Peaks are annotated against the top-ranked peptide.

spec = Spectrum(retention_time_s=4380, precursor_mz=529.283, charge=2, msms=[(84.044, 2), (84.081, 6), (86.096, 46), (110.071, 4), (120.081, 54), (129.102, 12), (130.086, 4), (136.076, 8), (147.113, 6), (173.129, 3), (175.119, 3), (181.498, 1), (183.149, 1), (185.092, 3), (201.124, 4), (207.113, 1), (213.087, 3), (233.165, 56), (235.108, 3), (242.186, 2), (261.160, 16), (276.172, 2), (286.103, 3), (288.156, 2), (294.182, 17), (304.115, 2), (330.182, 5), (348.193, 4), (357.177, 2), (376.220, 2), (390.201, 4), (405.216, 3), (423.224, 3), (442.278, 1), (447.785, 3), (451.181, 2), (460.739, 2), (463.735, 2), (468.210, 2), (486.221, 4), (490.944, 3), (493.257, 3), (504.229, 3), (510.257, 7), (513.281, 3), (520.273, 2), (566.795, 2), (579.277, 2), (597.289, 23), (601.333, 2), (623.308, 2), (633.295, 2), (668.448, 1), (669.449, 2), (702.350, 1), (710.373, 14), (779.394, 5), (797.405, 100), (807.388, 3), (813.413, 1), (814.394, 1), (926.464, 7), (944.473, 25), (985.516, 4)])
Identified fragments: Imm-E-H2O at 84.044, Imm-K-NH3 at 84.081, Imm-L/I at 86.096, Imm-F at 120.081, y1-H2O at 129.102, y1-NH3 at 130.086, y1 at 147.113, int(SL-CO) at 173.129, int(SL) at 201.124, int(FS-CO) at 207.113, a2 at 233.165, int(FS) at 235.108, b2 at 261.160, y2-H2O at 276.172, int(SSE-H2O) at 286.103, int(SLS) at 288.156, y2 at 294.182, int(SSE) at 304.115, b3-H2O at 330.182, b3 at 348.193, y7-H2O++ at 390.201, y3-H2O at 405.216, y3 at 423.224, int(SSEF) at 451.181, y8-H2O++ at 463.735, y4 at 510.257, p-H2O++ at 520.273, y5-H2O at 579.277, y5 at 597.289, y6 at 710.373, y7-H2O at 779.394, y7 at 797.405, y8-H2O at 926.464, y8 at 944.473
Possible peptides:
  LFSLSSEFK (almost certain, 99%)
Modifications: none; Formula: C50H76N10O15; Explained intensity: 86%; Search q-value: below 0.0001; Taxon: Toxoplasma gondii; Observed mass: 1056.551 Da

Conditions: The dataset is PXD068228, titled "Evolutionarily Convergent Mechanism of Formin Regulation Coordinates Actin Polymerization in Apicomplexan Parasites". The sample under study is from Toxoplasma gondii ME49. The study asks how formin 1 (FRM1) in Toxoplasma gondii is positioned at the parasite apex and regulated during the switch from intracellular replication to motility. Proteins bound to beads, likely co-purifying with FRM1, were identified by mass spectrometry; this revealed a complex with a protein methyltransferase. Recorded for this sample: strain: ME49; extract: in-gel tryptic digest. Digestion protease: trypsin. Spectrometer: Orbitrap Eclipse.